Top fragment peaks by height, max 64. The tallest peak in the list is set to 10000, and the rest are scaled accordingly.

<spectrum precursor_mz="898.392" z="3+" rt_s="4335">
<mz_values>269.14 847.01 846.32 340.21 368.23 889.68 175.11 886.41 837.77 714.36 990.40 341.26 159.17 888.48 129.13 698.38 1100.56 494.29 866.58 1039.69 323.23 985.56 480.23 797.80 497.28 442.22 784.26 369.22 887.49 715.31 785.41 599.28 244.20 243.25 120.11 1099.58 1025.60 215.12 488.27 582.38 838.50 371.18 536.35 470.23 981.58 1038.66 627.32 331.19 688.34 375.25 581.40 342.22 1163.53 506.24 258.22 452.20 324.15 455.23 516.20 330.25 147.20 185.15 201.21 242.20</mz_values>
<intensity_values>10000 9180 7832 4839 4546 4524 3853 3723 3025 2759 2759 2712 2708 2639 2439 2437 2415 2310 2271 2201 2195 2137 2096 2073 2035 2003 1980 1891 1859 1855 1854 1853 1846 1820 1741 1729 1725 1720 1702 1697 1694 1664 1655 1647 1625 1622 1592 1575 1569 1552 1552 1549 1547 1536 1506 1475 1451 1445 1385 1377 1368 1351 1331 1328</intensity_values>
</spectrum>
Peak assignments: 175.11 -> y1+ +R, 494.29 -> y4+ +GFD, 714.36 -> y6+ +GY, 785.41 -> y7+ +A, 886.41 -> y8+ +T, 985.56 -> y9+ +V, 1100.56 -> y10+ +D, 846.32 -> y15++, 1025.60 -> y18++ +AWT, 1163.53 -> y20++ +EF, 269.14 -> b3+ +D(-18.01)GN, 368.23 -> b4+ +V, 497.28 -> b5+ +E, 1099.58 -> b10+, 480.23 -> b5-NH3+, 627.32 -> b6-NH3+, 340.21 -> a4+, 797.80 -> y14++ or b14++, 990.40 -> b18++ or y17++, 120.11 -> F immonium, 159.17 -> W immonium, 887.49 -> y8+ 13C
What it could be:
  D(-18.01)GNVEFAWTPNENHDVTAGYGFDR, fairly high, 85%
Modified residues: dehydration on D1; Formula: C119H161N33O40; Calculated monoisotopic mass: 2692.1579 Da; Share of listed intensity explained: 44%; Bonds covered: 13 of 23; Neutral mass: 2692.154 Da; Order not shown by the fragments: D1-N3, A7-T9, N11-H14, G19-Y20, G21-D23

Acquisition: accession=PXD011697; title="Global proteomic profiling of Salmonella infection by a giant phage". Species of origin: Salmonella phage SPN3US. The sample: material: cells; medium: M9CA medium with glucose. Digest: trypsin. The experiment used Orbitrap Fusion Lumos as its mass spectrometer. The fragment scans are low resolution (about ±0.5 m/z).